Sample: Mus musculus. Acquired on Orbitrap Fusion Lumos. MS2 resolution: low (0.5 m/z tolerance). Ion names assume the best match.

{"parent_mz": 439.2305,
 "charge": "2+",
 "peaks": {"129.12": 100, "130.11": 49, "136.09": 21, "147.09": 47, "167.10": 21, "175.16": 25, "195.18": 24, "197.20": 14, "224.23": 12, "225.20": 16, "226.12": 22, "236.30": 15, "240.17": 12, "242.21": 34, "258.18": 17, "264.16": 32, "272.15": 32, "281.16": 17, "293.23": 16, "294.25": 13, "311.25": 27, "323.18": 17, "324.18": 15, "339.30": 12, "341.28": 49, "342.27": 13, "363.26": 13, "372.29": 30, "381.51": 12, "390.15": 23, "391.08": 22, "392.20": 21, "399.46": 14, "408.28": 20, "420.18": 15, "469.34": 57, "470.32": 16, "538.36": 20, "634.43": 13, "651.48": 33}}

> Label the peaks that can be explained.
y1 +K	147.09
y3 +PQ	372.29
y4 +P	469.34
b2 +KL	242.21
y1-H2O	129.12
y2-NH3	258.18
y5-H3PO4	538.36
y6-H3PO4	651.48
b2-H2O	224.23
b2-NH3	225.20
b3-H3PO4	311.25
b4-H3PO4	408.28
y4 13C	470.32

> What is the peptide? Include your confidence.
KLS[Phospho]PPQK
Confidence: 90%

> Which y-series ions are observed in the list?
y1, y3 and y4.

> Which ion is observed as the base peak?
Assignment for m/z 129.12: y1-H2O, i.e. the last residue (K), charge 1+ after loss of water.

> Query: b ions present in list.
b2.

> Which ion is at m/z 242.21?
The annotation at m/z 242.21 is b2, which stands for the first 2 residues (KL), charge 1+.